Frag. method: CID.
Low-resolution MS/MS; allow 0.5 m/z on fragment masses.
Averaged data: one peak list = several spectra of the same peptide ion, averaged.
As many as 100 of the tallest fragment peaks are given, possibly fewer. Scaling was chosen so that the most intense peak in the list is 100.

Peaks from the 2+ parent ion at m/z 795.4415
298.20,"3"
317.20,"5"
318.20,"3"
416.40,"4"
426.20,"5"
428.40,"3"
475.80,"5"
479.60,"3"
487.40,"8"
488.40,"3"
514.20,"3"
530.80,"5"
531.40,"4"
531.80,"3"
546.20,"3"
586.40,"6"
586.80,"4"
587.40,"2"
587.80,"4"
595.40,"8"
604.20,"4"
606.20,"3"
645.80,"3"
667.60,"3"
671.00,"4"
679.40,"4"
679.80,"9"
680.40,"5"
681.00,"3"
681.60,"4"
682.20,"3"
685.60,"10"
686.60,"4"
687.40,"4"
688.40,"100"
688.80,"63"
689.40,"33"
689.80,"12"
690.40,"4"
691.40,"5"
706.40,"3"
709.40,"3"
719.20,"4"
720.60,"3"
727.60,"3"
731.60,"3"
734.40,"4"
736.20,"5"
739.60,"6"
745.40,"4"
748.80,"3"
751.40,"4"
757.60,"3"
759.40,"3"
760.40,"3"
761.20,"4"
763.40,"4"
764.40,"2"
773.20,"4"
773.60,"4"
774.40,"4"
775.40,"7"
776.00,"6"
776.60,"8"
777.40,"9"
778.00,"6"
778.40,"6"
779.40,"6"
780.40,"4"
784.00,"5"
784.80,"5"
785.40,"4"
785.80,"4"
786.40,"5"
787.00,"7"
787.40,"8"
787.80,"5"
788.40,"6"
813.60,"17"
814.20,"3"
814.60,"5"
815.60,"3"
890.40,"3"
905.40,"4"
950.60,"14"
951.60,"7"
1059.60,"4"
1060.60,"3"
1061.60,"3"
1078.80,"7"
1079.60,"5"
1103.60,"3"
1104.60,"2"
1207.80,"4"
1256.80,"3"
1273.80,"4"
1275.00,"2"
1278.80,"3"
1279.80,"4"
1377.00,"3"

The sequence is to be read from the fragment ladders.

In neutral form, the 2+ precursor at m/z 795.4415 has a mass of 1588.868 Da.

Reading the y ions from the C-terminus, with water plus a proton (19.018) as the start:
y ion 317.20: +298.18 = a gap, left open
y ion 416.40: +99.20 = V
y ion 487.40: +71.00 = A
y ion 586.40: +99.00 = V
y ion 685.60: +99.20 = V
y ion 813.60: +128.00 = K/Q
y ion 950.60: +137.00 = H
y ion 1078.80: +128.20 = K/Q
y ion 1207.80: +129.00 = E
y ion 1278.80: +71.00 = A
End of the y ladder to MH+: 311.08 = a gap, left open

b-ion ladder, read starting at the N-terminus, from a single proton (1.007):
b ion 777.40: +776.39 = a gap, left open
b ion 905.40: +128.00 = K/Q
b ion 1103.60: +198.20 = a gap that could be P + T, or V + V
b ion 1273.80: +170.20 = a gap that could be A + V, or G + L/I
Interval from the last b ion to the full peptide (MH+ less H2O): 298.07 = a gap, left open

Together the steps give [gap 311.08]AE(K/Q)H(K/Q)VVAV[gap 298.18], with each open stretch written as its mass.

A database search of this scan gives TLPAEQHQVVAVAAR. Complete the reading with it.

311.08 = TLP (calculated 311.185)
298.18 = AAR (calculated 298.175)
Calculated mass 1588.869 Da; observed 1588.868 Da.

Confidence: 99%
Fragment ions: 317.20 -> y3; 416.40 -> y4; 487.40 -> y5; 488.40 -> y5 isotope; 586.40 -> y6; 679.80 -> y13-H2O++; 685.60 -> y7; 686.60 -> y7 isotope; 688.40 -> y13++; 759.40 -> b7-H2O; 777.40 -> b7; 787.40 -> prec-NH3++; 813.60 -> y8; 905.40 -> b8; 950.60 -> y9; 951.60 -> y9 isotope; 1078.80 -> y10; 1103.60 -> b10; 1104.60 -> b10 isotope; 1207.80 -> y11; 1256.80 -> b12-NH3; 1273.80 -> b12; 1275.00 -> b12 isotope; 1278.80 -> y12